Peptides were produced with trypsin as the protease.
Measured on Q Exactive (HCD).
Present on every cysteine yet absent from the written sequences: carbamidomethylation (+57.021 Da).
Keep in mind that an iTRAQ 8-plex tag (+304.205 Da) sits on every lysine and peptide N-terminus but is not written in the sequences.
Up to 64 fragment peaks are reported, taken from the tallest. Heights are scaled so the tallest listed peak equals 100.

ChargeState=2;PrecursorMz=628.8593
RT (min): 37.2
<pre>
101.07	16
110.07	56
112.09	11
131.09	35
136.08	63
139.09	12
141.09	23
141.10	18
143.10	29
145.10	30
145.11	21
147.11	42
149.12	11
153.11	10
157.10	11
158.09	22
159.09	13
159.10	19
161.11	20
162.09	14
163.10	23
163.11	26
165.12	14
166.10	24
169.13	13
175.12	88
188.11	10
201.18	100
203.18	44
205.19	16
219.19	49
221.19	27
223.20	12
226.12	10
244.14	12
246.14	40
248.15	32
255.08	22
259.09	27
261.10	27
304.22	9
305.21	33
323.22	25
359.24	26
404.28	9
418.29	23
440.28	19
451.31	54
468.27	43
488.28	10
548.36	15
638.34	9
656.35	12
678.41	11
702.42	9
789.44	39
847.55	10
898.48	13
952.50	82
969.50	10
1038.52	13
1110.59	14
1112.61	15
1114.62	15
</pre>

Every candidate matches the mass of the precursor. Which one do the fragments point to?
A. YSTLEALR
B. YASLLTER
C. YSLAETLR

Result: A, YSTLEALR.

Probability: 99%
Ion assignments:
* 175.12 = y1
* 136.08 = immonium Y
* 468.27 = b1
* 789.44 = y7
* 305.21 = tag ion
* 359.24 = y3
* 158.09 = y1-NH3
* 440.28 = a1
* 898.48 = b5
* 656.35 = b3
* 112.09 = immonium R-NH3
* 969.50 = b6
* 488.28 = y4
* 702.42 = y6
* 638.34 = b3-H2O